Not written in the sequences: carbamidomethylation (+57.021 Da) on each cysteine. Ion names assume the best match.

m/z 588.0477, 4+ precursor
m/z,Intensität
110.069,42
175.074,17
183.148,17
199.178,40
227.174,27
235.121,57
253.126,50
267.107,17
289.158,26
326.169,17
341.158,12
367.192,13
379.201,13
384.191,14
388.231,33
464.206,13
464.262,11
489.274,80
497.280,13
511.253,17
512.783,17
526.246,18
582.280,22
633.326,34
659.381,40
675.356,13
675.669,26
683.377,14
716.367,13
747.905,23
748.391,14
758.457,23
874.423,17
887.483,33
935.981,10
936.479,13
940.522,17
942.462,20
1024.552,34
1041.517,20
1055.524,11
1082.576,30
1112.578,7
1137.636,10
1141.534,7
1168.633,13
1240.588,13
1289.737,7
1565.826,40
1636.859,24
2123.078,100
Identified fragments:
ion	m/z
y2 +NR	289.158
y3 +V	388.231
y4 +T	489.274
y6 +GI	659.381
y7 +V	758.457
y8 +E	887.483
y9 +H	1024.552
y9++	512.783
y10 +L	1137.636
y12++ +DL	683.377
y13++ +E	747.905
y14 +A	1565.826
y15 +A	1636.859
y20+++	716.367
b17++	874.423
a2	175.074
internal LL-CO	199.178
internal LL	227.174
internal HE	267.107
internal PLD	326.169
internal PLDGQ	511.253
internal PLDGQA	582.280
imm(H)	110.069
Candidate: DSPLDGQAAEDLLHEVGITVNR
Match confidence: firm
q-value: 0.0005 | Observed mass: 2348.162 Da | Order not shown by the fragments: D1-S2, P3-Q7, D11-L12, N21-R22

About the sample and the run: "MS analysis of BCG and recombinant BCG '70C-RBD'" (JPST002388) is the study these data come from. Sample details: organism: Mycobacterium bovis BCG; medium: Sauton medium; extract: SDS-PAGE gel band, in-gel trypsin digest. Proteolysis was carried out with trypsin. Mass spectrometer: TripleTOF 5600.